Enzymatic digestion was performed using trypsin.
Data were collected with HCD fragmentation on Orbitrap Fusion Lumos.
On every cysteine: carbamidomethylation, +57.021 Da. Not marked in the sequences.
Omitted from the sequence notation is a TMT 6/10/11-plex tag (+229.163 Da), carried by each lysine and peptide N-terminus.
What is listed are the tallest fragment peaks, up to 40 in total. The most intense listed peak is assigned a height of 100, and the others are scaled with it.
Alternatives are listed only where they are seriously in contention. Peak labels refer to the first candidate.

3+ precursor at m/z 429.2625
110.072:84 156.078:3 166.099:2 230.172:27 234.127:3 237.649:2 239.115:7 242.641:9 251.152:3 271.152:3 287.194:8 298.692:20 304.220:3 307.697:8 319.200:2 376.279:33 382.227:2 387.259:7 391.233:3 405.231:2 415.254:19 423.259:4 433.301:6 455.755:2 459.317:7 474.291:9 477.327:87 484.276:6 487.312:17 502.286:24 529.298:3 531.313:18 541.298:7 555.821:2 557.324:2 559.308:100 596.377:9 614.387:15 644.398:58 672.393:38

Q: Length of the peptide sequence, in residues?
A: Residues: 8.

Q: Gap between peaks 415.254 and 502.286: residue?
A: The gap amounts to 87.032; the matching residue is serine (S) at residue mass 87.032.

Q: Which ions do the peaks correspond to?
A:
- 110.072: imm(H)
- 230.172: cleaved tag
- 239.115: HT internal
- 251.152: LH internal
- 287.194: b1
- 298.692: y3-H2O 2+
- 307.697: y3 2+
- 376.279: y1
- 387.259: a2
- 405.231: b6 2+
- 415.254: b2
- 423.259: precursor-H2O 3+
- 455.755: b7 2+
- 459.317: y2-H2O
- 474.291: a3
- 477.327: y2
- 484.276: b3-H2O
- 502.286: b3
- 531.313: a4
- 541.298: b4-H2O
- 559.308: b4
- 596.377: y3-H2O
- 614.387: y3
- 644.398: a5
- 672.393: b5

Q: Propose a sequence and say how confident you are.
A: GQSGLHTK (confidence 0.99)

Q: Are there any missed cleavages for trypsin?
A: No missed cleavages.

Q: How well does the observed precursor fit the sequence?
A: theoretical_mz=429.2591; error=+7.8 ppm.

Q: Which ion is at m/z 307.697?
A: That's y3 2+ at m/z 307.697, in other words the last 3 residues (HTK), charge 2+.